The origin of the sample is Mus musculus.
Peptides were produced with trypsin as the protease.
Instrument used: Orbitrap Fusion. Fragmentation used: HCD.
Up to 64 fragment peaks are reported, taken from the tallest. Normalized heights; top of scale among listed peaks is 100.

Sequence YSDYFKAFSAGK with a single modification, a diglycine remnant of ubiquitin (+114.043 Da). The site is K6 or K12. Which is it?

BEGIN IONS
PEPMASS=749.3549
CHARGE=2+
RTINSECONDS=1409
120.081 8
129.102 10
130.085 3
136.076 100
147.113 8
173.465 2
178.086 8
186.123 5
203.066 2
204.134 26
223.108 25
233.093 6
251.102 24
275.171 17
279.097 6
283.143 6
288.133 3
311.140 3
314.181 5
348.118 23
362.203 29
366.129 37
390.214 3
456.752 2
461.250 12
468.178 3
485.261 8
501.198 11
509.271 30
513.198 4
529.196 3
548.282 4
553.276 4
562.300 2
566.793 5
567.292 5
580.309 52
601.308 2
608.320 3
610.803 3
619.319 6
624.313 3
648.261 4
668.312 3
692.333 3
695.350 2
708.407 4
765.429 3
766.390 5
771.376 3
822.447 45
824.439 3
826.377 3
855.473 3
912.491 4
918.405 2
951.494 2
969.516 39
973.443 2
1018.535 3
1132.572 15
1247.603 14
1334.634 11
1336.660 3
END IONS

The modification is located at K6, i.e. YSDYFK[GG]AFSAGK. Evidence: y4 at 362.203, y5 at 509.271 and y6 at 580.309. Fits K6. Does not fit K12.

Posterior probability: 99%
Peak identities:
- 120.081: imm(F)
- 129.102: y1-H2O
- 130.085: y1-NH3
- 136.076: imm(Y)
- 147.113: y1
- 186.123: y2-H2O
- 203.066: SD internal
- 204.134: y2
- 223.108: a2
- 233.093: b2-H2O
- 251.102: b2
- 275.171: y3
- 279.097: DY internal
- 283.143: YF-CO internal
- 311.140: YF internal
- 314.181: K[GG]A internal
- 348.118: b3-H2O
- 362.203: y4
- 366.129: b3
- 390.214: FK[GG] internal
- 461.250: FK[GG]A internal
- 485.261: y8^2
- 501.198: a4
- 509.271: y5
- 513.198: SDYF internal
- 529.196: b4
- 548.282: K[GG]AFS internal
- 553.276: YFK[GG] internal
- 562.300: y6-H2O
- 566.793: y9^2
- 567.292: y9^2 iso1
- 580.309: y6
- 608.320: FK[GG]AF internal
- 624.313: YFK[GG]A internal
- 822.447: y7
- 918.405: b6
- 969.516: y8
- 1132.572: y9
- 1247.603: y10
- 1334.634: y11